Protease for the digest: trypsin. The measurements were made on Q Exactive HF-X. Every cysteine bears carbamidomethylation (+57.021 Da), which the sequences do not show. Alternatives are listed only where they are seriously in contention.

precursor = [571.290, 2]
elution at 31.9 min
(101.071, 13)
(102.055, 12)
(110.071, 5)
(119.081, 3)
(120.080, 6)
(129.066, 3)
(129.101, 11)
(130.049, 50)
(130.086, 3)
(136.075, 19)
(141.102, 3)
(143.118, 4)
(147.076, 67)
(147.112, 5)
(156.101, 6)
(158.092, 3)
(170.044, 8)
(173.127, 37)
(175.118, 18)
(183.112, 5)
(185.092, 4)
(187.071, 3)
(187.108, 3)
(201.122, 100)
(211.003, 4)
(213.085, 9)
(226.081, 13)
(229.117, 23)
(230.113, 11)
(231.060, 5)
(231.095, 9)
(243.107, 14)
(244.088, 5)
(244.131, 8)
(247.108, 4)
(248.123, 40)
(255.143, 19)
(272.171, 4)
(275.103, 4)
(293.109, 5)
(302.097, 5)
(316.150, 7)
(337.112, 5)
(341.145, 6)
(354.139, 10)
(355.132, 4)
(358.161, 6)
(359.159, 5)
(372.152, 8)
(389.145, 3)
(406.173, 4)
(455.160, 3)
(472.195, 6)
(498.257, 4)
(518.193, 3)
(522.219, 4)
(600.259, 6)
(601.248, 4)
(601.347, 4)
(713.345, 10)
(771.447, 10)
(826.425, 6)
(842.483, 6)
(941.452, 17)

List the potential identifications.
TVDISQWHR
Probability correct: 0.98

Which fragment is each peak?
101.071: imm Q; 110.071: imm H; 158.092: y(1)-NH3; 173.127: a(2); 175.118: y(1); 183.112: b(2)-H2O; 201.122: b(2); 316.150: b(3); 498.257: y(3); 713.345: y(5); 826.425: y(6); 941.452: y(7)

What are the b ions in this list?
b2 and b3.